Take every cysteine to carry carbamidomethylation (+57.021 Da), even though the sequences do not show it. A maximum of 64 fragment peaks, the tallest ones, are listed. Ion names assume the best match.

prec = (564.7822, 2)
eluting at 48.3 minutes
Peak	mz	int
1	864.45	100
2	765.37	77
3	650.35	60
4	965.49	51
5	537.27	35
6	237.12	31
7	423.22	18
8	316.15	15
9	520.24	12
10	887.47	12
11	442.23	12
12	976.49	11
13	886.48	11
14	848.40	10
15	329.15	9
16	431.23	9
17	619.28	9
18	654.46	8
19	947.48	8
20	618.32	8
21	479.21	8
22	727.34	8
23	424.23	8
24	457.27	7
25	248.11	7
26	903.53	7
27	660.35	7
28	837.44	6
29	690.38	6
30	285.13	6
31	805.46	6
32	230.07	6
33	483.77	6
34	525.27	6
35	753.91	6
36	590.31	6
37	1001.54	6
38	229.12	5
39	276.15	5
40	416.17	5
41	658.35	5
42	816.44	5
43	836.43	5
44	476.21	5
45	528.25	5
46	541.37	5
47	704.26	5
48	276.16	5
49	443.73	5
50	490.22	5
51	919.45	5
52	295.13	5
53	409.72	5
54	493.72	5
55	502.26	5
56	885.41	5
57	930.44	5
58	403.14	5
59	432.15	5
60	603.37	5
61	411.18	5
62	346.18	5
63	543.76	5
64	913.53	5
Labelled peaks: 229.12 int. DI, 237.12 a(2)+, 276.15 y(2)+, 316.15 int. TVD, 346.18 b(3)-H2O+, 423.22 y(3)+, 442.23 int. VDIN, 479.21 b(4)+, 520.24 y(4)-NH3+, 537.27 y(4)+, 650.35 y(5)+, 765.37 y(6)+, 864.45 y(7)+, 947.48 y(8)-H2O+, 965.49 y(8)+
Assignment: YTVDINFEK (0.99)
Formula: C52H77N11O17 | Precursor mass error: -0.0 ppm | Share of listed intensity explained: 59% | Cleavages seen: 7 of 8 | Neutral mass: 1127.550 Da

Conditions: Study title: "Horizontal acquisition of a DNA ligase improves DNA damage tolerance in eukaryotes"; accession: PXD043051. Source species: Adineta vaga. The sample: material: whole animal soluble protein extract. Digestion: trypsin. Mass spectrometer used: timsTOF Pro.